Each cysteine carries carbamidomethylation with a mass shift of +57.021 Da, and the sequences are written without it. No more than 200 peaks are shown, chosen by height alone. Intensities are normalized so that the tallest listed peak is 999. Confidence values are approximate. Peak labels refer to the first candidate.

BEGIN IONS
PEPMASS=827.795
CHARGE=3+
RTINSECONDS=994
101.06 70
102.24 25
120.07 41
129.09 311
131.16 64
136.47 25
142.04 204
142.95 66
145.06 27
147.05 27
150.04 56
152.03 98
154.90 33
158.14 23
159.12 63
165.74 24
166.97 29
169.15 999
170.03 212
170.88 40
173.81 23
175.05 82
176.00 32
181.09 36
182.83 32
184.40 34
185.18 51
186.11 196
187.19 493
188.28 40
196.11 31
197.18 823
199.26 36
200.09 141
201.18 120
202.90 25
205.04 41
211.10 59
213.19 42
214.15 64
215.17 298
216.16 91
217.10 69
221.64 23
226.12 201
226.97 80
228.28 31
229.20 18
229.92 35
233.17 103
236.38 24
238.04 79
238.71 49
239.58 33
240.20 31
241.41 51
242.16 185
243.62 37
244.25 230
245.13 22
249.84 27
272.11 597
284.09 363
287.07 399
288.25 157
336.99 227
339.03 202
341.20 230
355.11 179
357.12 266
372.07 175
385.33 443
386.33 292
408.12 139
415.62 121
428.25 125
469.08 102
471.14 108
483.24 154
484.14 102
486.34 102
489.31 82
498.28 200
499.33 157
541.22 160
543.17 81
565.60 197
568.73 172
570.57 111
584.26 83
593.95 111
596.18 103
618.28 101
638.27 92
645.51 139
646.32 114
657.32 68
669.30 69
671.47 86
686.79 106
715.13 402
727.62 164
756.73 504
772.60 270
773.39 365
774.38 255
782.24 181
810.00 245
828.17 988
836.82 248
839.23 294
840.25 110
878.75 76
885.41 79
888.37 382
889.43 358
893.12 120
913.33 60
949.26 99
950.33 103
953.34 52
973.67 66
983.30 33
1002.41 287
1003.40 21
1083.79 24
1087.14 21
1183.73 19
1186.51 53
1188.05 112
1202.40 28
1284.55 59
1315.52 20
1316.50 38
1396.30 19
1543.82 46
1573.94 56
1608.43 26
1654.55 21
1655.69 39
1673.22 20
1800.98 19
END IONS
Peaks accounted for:
175.05	y1 +R
272.11	y2 +P
385.33	y3 +I
645.51	y5 +FI
773.39	y6 +Q
888.37	y7 +D
565.60	y9²⁺ +KI
1186.51	y10 +G
593.95	y10²⁺
715.13	y12²⁺ +IE
1543.82	y13 +D
772.60	y13²⁺
836.82	y14²⁺ +Q
893.12	y15²⁺ +L
756.73	y20³⁺
215.17	b2 +LT
584.26	b11²⁺
187.19	a2
284.09	a3
541.22	a6
197.18	b2-H2O or b4-H2O²⁺
498.28	y4 or b5
120.07	imm(F)
Leading candidate: LTPVSAQLQDIEGKIDQFIIPR
Match confidence: almost certain
Close rivals: none found
Mods: none
Elemental formula: C112H185N29O34
Monoisotopic mass: 2480.3639 Da
Bonds covered: 14 of 21
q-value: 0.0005
Order not fixed by the main ion series: L1-T2, P3-Q7, K14-I15, F18-I19

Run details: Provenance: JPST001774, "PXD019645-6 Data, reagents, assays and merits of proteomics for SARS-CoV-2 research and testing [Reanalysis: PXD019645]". Digestion: trypsin. The peptides were measured on Orbitrap Fusion Lumos. Fragment m/z values are accurate only to about 0.5.